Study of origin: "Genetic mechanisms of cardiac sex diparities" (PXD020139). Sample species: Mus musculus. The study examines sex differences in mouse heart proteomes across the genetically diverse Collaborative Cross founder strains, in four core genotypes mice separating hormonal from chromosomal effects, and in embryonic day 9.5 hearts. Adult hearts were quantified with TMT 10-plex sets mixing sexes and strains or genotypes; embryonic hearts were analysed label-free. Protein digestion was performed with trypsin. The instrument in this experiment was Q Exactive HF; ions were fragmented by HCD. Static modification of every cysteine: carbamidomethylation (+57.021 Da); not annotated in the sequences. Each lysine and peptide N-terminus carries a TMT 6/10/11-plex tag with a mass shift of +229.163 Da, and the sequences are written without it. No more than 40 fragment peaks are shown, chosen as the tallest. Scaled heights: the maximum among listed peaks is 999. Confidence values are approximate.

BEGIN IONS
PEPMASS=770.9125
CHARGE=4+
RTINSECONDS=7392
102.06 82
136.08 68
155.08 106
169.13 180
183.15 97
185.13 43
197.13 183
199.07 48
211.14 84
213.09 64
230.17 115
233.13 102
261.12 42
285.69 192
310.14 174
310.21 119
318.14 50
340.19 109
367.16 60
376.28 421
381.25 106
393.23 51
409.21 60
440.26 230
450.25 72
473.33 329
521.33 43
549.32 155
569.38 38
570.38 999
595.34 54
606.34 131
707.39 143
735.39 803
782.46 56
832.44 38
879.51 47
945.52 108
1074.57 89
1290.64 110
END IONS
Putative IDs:
1. YGVGEPLESEPVLAVDPYGPPDPPK - 99%
Calculated monoisotopic mass: 3079.6160 Da
Precursor error: +1.6 ppm
Backbone bonds with an ion: 14 of 24
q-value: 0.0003
Source protein: Titin (Ttn, A2ASS6)
Protein positions: 23424-23448
Species: Mus musculus
Residues the ladder does not order: S9-E10, P11-G19, P21-D22
Explained peaks: 102.06 (imm. E) | 136.08 (imm. Y) | 155.08 (internal GP) | 169.13 (internal PV-CO) | 183.15 (internal PL-CO) | 185.13 (internal LA) | 197.13 (internal PV) | 211.14 (internal PL) | 213.09 (internal DP) | 230.17 (whole tag) | 233.13 (internal PY-CO) | 261.12 (internal PY) | 285.69 (y3^2+) | 310.14 (internal PPD) | 310.21 (internal PVL) | 318.14 (internal PYG) | 340.19 (internal EPL) | 367.16 (internal GPPD) | 376.28 (y1) | 381.25 (internal PVLA) | 393.23 (b1) | 440.26 (y6^2+) | 450.25 (b2) | 473.33 (y2) | 521.33 (a3) | 549.32 (b3) | 570.38 (y3) | 595.34 (internal PVLAVD) | 606.34 (b4) | 707.39 (a5) | 735.39 (b5) | 782.46 (y5) | 832.44 (b6) | 879.51 (y6) | 945.52 (b7) | 1074.57 (b8) | 1290.64 (b10)